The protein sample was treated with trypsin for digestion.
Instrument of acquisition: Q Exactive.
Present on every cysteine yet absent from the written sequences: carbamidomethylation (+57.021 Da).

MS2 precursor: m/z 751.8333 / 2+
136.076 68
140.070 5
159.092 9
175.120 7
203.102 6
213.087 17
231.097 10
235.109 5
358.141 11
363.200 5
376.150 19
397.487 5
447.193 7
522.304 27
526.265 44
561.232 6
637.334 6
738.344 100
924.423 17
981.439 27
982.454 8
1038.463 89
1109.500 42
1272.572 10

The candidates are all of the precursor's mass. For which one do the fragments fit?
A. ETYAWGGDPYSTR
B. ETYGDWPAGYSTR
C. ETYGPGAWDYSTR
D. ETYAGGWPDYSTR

Candidate D: ETYAGGWPDYSTR. The b and y ions that match come to 8 for A, 6 for B, 6 for C and 10 for D.

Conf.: 0.99
Peak identities: 175.12 [y1], 363.20 [y3], 526.27 [y4], 738.34 [y6], 924.42 [y7], 981.44 [y8], 1038.46 [y9], 1109.50 [y10], 1272.57 [y11], 231.10 [b2], 213.09 [b2-H2O], 376.15 [b3-H2O], 447.19 [b4-H2O], 561.23 [b6-H2O], 203.10 [a2], 235.11 [internal YA], 136.08 [immonium Y], 159.09 [immonium W]